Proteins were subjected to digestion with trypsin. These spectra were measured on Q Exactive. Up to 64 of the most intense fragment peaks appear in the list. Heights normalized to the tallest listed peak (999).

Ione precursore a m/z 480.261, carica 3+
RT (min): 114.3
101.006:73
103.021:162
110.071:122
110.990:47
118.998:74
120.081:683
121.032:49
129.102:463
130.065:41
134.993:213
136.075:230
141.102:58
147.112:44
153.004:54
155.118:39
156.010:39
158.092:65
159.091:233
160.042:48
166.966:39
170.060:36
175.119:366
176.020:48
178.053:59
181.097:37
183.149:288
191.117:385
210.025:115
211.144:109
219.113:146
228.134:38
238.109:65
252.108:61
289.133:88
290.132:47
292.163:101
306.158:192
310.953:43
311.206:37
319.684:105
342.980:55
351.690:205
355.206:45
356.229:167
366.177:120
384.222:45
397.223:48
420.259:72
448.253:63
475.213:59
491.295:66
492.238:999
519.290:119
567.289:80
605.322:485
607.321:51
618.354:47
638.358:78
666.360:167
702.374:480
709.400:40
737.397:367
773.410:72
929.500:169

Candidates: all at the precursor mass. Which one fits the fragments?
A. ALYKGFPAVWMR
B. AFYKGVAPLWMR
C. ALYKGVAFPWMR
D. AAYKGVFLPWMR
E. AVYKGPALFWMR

Candidate B: AFYKGVAPLWMR. Matched b and y fragment ions: 3 for A, 12 for B, 3 for C, 6 for D and 4 for E.

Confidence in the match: 0.99
Annotation: imm. F = 120.081, imm. Y = 136.075, y1-NH3 = 158.092, imm. W = 159.091, y1 = 175.119, internal-PL-CO = 183.149, a2 = 191.117, internal-PL = 211.144, b2 = 219.113, internal-GVA = 228.134, y3-NH3++ = 238.109, y2-NH3 = 289.133, internal-YK = 292.163, y2 = 306.158, y5++ = 351.690, internal-KGVA = 356.229, internal-PLW = 397.223, internal-YKGV = 448.253, y3-NH3 = 475.213, y3 = 492.238, b5 = 567.289, y4 = 605.322, b6 = 666.360, y5 = 702.374, a7 = 709.400, b7 = 737.397, y6 = 773.410, y8 = 929.500